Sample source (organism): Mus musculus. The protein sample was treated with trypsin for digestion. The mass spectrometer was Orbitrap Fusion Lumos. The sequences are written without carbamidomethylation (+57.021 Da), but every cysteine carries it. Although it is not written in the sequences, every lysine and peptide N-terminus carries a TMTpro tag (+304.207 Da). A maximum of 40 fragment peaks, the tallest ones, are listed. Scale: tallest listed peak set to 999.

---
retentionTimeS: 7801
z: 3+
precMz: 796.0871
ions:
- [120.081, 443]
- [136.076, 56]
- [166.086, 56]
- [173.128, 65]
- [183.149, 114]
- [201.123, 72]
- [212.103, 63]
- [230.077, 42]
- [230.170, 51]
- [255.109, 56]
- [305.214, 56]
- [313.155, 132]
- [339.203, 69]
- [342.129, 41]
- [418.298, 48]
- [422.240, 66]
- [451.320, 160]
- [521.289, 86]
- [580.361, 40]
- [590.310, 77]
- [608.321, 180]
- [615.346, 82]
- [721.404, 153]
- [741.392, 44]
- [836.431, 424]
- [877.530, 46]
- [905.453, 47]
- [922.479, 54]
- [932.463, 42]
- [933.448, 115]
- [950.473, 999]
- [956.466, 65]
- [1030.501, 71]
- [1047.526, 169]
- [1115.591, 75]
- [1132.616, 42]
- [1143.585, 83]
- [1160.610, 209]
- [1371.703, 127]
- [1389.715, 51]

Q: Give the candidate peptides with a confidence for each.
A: SESLDNPIQTVSLGQSLFF
Certainty: 99%
Could also be: none

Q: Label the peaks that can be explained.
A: 120.081 is imm F, 166.086 is y1, 173.128 is int SL-CO, 201.123 is int SL, 212.103 is int NP, 230.077 is int DN, 305.214 is tag ion, 313.155 is y2, 339.203 is int PIQ, 521.289 is b2, 590.310 is b3-H2O, 608.321 is b3, 721.404 is b4, 836.431 is b5, 922.479 is a6, 932.463 is b6-H2O, 933.448 is b6-NH3, 950.473 is b6, 1030.501 is b7-NH3, 1047.526 is b7, 1132.616 is a8, 1143.585 is b8-NH3, 1160.610 is b8, 1371.703 is b10-H2O, 1389.715 is b10